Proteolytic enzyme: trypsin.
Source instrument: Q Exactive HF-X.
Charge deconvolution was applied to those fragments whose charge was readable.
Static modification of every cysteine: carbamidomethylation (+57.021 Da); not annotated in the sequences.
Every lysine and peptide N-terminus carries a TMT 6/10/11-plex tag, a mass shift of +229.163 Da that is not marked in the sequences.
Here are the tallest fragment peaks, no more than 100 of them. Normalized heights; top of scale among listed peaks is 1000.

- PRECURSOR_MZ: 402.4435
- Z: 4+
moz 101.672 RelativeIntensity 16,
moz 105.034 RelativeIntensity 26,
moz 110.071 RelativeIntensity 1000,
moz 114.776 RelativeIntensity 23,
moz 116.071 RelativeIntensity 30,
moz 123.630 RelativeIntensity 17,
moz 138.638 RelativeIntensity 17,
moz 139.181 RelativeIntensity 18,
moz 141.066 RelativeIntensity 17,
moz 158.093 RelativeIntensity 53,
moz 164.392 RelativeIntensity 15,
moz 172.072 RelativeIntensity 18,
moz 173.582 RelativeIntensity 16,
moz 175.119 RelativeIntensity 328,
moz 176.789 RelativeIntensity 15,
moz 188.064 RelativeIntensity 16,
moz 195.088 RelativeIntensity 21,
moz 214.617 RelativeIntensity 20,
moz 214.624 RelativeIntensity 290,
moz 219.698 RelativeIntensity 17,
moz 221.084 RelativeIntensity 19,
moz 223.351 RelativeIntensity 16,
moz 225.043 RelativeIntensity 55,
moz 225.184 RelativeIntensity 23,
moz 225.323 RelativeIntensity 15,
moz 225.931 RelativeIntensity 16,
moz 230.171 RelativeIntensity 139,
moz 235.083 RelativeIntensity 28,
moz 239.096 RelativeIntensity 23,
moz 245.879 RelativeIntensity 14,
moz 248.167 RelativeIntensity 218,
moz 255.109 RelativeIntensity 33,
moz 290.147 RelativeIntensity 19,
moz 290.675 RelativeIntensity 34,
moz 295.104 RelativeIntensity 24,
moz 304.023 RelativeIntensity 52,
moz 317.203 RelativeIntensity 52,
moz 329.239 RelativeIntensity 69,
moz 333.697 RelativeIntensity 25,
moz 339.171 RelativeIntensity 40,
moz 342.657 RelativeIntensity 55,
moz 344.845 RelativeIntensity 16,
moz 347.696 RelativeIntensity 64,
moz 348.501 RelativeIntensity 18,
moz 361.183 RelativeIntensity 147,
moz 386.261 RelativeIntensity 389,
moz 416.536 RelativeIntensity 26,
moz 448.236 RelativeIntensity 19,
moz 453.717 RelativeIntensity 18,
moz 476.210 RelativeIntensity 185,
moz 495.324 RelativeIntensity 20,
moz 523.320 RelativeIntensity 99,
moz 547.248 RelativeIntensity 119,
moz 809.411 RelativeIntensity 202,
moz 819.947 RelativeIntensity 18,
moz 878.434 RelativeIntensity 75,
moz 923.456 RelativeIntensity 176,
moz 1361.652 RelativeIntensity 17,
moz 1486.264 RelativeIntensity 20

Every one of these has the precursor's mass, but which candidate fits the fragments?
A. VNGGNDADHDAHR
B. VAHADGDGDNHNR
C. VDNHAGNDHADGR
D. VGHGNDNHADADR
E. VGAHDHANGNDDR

Answer: D
Matched b and y ions stand at 2 for A, 3 for B, 2 for C, 13 for D and 4 for E.

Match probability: 0.99
Ions assigned: y1+ = 175.119; y2+ = 290.147; y3+ = 361.183; y4+ = 476.210; y5+ = 547.248; y6++ = 342.657; b1+ = 329.239; b2+ = 386.261; b3+ = 523.320; b4++ = 290.675; b5++ = 347.696; b6+ = 809.411; b7+ = 923.456; y1-NH3+ = 158.093; b7-NH3++ = 453.717; a3+ = 495.324; internal-GN = 172.072; internal-GH = 195.088; Imm-H = 110.071; tag ion = 230.171